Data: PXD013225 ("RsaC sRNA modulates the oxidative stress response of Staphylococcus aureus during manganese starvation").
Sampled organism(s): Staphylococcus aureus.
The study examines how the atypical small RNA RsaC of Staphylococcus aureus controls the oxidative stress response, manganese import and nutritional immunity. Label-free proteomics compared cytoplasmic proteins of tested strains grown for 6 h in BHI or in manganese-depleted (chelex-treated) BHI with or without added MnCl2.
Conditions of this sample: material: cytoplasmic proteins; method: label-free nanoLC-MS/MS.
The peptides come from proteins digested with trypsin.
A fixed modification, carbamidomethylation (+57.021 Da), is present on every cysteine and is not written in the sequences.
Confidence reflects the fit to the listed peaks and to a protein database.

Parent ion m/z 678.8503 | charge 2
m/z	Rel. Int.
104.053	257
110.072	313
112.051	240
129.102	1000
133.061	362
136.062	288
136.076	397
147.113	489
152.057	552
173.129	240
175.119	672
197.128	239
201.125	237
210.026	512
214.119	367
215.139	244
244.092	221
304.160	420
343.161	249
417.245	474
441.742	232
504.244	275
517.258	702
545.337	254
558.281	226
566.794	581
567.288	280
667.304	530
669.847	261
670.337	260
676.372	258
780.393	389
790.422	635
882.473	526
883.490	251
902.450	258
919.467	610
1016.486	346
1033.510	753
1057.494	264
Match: [Gln->pyro-Glu]-QIVNENMKIER
Certainty: very strong, 99%
Calculated monoisotopic mass: 1355.6867 Da | Precursor mass error: -0.5 ppm | Matched intensity: 51% | Bond coverage: 9 of 10 | Observed mass: 1355.686 Da
Peaks accounted for: 104.053 is imm. M, 175.119 is y1+, 197.128 is a2+, 214.119 is int. VN, 244.092 is int. NE, 304.160 is y2+, 343.161 is int. VNE, 417.245 is y3+, 517.258 is y8++, 545.337 is y4+, 558.281 is y9-NH3++, 566.794 is y9++, 669.847 is p-H2O++, 670.337 is p-NH3++, 676.372 is y5+, 790.422 is y6+, 902.450 is y7-NH3+, 919.467 is y7+, 1016.486 is y8-NH3+, 1033.510 is y8+